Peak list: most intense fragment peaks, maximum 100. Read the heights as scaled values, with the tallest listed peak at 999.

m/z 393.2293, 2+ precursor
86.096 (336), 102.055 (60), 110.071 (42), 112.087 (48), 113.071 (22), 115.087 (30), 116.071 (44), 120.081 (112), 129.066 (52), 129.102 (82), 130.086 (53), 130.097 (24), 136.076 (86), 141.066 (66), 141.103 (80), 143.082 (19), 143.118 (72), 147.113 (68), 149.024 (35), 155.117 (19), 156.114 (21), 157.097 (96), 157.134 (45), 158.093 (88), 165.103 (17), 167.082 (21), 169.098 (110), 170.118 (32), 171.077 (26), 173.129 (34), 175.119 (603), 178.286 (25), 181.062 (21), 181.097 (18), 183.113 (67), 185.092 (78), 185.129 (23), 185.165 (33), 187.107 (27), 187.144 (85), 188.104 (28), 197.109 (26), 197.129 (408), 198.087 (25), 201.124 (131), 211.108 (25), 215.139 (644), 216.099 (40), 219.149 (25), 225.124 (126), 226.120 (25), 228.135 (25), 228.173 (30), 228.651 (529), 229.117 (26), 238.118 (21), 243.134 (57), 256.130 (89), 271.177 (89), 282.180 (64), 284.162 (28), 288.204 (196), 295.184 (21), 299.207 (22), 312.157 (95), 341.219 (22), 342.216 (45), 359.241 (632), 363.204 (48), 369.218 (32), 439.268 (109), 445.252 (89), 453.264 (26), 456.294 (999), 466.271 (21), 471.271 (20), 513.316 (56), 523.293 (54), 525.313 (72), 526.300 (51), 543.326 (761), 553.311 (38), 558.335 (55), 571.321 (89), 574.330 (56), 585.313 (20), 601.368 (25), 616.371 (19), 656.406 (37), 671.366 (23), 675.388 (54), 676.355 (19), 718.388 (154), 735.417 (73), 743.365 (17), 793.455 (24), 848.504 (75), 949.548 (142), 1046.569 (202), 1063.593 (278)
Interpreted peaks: y4 at 456.294, y5 at 543.326, a2 at 215.139, y3 at 359.241, y1 at 175.119, y4++ at 228.651, immonium L/I at 86.096, y2 at 288.204, int. LS at 201.124, b2-H2O at 225.124, int. PA at 169.098, y4-NH3 at 439.268, int. SP-CO at 157.097, b3-H2O at 312.157, y2-NH3 at 271.177, int. SPA at 256.130, y1-NH3 at 158.093, int. PA-CO at 141.103, int. SP at 185.092, y5-H2O at 525.313, int. LS-H2O at 183.113, int. PAL at 282.180, a1 at 102.055, b2 at 243.134, y5-NH3 at 526.300, immonium R-NH3 at 112.087, y3-NH3 at 342.216, int. AL-CO at 157.134, y6 at 656.406, int. LS-CO at 173.129, int. AL at 185.129, int. SPA-H2O at 238.118, int. SP-H2O at 167.082
Proposed peptide: ELSPALR
Assignment confidence: 99%
PTMs: none; Error: -0.3 ppm; Precursor neutral mass: 784.444 Da; Residues whose order the peaks leave open: none

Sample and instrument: Source species: Mus musculus. Experimental condition: strain: EGFP-SSC cell line; material: spermatogonial stem cell lysate; time: 48 h differentiation co-culture; extract: biotin-streptavidin peptide pull-down, on-bead digest. Enzymatic digestion was performed using trypsin. Note that the instrument was Orbitrap Fusion Lumos. Note that fragments of known charge are reported as if singly charged.